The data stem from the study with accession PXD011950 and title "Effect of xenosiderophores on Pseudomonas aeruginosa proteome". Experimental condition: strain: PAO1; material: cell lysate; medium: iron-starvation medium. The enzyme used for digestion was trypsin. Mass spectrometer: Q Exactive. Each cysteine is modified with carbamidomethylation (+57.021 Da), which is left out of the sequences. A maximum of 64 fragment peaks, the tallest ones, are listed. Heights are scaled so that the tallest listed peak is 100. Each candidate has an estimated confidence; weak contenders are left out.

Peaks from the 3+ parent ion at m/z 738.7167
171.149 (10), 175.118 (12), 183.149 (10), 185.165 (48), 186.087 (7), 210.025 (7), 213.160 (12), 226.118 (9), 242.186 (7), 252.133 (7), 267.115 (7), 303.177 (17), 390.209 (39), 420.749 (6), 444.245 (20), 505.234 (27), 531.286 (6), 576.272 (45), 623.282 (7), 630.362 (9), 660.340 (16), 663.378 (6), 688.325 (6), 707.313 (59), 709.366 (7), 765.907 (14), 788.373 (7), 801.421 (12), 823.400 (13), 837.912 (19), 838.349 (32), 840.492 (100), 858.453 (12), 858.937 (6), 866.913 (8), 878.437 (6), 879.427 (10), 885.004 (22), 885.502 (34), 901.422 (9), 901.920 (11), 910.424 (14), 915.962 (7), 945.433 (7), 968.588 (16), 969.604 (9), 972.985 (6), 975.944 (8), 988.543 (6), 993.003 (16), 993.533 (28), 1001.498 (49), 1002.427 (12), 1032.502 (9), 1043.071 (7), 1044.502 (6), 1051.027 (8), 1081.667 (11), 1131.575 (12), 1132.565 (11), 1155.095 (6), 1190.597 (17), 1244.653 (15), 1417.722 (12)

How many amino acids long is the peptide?
Its length is 20 residues.

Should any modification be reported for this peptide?
Nope.

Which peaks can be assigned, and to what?
y8: 988.543
y10: 1190.597
y12: 1417.722
y12++: 709.366
y13++: 765.907
y14++: 801.421
y15++: 858.453
y16++: 915.962
y17++: 972.985
y18++: 1001.498
y19++: 1051.027
b2: 213.160
a2: 185.165
a3: 242.186

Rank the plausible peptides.
LVGNDNALNISDEISRLQDK
Conf.: firm, 99%

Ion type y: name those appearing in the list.
y8, y10, y12, y13, y14, y15, y16, y17, y18 and y19.

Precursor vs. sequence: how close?
theoretical_mz=738.7169; error=-0.2 ppm.

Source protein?
Acetyl-coenzyme A carboxylase carboxyl transferase subunit alpha (accA, Q9HXZ2), residues 24 to 43.

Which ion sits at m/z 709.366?
It is y12++ at m/z 709.366: the last 12 residues (NISDEISRLQDK), charge 2+.